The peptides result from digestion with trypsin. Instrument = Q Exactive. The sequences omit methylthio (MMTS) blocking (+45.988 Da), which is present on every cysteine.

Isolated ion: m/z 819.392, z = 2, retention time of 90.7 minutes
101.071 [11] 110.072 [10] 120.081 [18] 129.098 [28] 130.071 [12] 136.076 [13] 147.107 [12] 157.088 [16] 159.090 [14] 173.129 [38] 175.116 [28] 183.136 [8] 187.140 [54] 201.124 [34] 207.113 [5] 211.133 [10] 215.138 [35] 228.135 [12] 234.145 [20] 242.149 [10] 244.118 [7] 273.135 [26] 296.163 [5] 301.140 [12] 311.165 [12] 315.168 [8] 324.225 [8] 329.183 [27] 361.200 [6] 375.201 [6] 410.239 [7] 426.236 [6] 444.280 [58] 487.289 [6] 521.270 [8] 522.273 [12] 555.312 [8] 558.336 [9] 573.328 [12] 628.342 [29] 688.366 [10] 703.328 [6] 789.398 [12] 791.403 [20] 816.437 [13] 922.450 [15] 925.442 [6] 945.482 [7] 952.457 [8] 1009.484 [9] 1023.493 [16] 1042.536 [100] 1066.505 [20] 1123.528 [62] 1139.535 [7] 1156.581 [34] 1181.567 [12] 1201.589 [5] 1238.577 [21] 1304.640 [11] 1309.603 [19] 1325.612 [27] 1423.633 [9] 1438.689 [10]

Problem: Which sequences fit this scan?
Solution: TLNWGGGYTDEPLSK
Estimated probability: 0.99
Could also be: nothing close

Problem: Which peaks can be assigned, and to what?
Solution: 234.145 -> y2 | 444.280 -> y4 | 573.328 -> y5 | 789.398 -> y7 | 952.457 -> y8 | 1009.484 -> y9 | 1066.505 -> y10 | 1123.528 -> y11 | 1309.603 -> y12 | 1423.633 -> y13 | 215.138 -> b2 | 329.183 -> b3 | 555.312 -> y5-H2O | 703.328 -> y13-H2O^2 | 311.165 -> b3-H2O | 136.076 -> Imm-Y | 159.090 -> Imm-W

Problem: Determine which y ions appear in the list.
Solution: y2, y4, y5, y7, y8, y9, y10, y11, y12 and y13.

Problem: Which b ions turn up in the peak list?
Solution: b2 and b3.